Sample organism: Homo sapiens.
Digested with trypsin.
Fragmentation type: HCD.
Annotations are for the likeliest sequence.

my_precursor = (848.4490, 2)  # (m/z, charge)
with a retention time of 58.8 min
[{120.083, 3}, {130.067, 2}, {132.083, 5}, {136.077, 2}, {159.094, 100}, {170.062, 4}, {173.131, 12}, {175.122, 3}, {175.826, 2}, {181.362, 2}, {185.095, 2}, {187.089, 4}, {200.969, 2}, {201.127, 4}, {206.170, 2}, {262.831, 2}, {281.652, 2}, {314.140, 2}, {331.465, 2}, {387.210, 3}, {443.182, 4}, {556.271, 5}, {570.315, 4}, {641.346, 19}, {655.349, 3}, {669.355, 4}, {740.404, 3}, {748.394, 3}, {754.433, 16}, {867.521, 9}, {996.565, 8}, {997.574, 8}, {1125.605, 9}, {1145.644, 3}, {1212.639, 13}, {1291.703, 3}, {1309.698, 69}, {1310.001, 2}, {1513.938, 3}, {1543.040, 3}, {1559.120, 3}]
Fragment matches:
- 175.122: y1 +R
- 570.315: y4 +TFF
- 641.346: y5 +A
- 754.433: y6 +L
- 867.521: y7 +L
- 996.565: y8 +E
- 1125.605: y9 +E
- 1212.639: y10 +S
- 1309.698: y11 +P
- 655.349: y11²⁺
- 748.394: y12²⁺ +W
- 201.127: b2 +SL
- 387.210: b3 +W
- 1291.703: y11-H2O
- 173.131: a2
- 185.095: PS internal
- 314.140: PSE internal
- 443.182: PSEE internal
- 556.271: PSEEL internal
- 669.355: PSEELL internal
- 120.083: immonium F
- 159.094: immonium W
- 997.574: y8 iso1
Best hit: SLWPSEELLATFFR (confident)
Calculated monoisotopic mass: 1694.8668 Da; Precursor error: +9.8 ppm; Bonds covered: 10 of 13; Measured neutral mass: 1694.883 Da; Order taken from the database: S1-L2, T11-F13